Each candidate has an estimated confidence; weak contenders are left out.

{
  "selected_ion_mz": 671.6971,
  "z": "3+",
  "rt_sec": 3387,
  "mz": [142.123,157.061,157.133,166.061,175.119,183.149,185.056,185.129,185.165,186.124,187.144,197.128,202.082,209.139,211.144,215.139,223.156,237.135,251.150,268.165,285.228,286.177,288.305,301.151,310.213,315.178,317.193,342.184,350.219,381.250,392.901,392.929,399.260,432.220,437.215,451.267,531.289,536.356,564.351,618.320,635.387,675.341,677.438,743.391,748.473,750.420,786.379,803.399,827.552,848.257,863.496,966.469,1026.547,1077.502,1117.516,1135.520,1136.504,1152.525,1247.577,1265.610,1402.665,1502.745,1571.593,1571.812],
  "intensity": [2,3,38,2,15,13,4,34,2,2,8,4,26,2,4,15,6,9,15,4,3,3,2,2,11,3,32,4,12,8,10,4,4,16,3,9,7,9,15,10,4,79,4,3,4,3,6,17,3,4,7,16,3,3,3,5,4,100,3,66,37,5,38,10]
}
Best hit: LAITLVHLGEYQGSVDAAR [very strong]
Elemental formula: C89H145N25O28
Monoisotopic mass: 2012.0691 Da
Precursor mass error: +0.2 ppm
Explained intensity: 73%
Cleavages seen: 13 of 18
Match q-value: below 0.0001
Protein match: Clathrin heavy chain (A0A3Q0KQD5)
Fragment annotation: 157.133 a2; 175.119 y1; 185.129 b2; 187.144 int. IT-CO; 197.128 int. IT-H2O; 209.139 int. VH-CO; 215.139 int. IT; 223.156 int. HL-CO; 237.135 int. VH; 251.150 int. HL; 268.165 int. AIT-H2O; 286.177 int. AIT; 301.151 y6-NH3++; 317.193 y3; 350.219 int. LVH; 381.250 b4-H2O; 399.260 b4; 432.220 y4; 437.215 int. HLGE; 451.267 int. TLVH; 531.289 y5; 618.320 y6; 675.341 y7; 748.473 b7; 786.379 y8-NH3; 803.399 y8; 966.469 y9; 1077.502 y10-H2O; 1152.525 y11; 1265.610 y12; 1402.665 y13

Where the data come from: Derived from Schistosoma mansoni. Sample conditions: material: esophageal fragment; time: adult, 45 days after mouse infection. Protease: trypsin.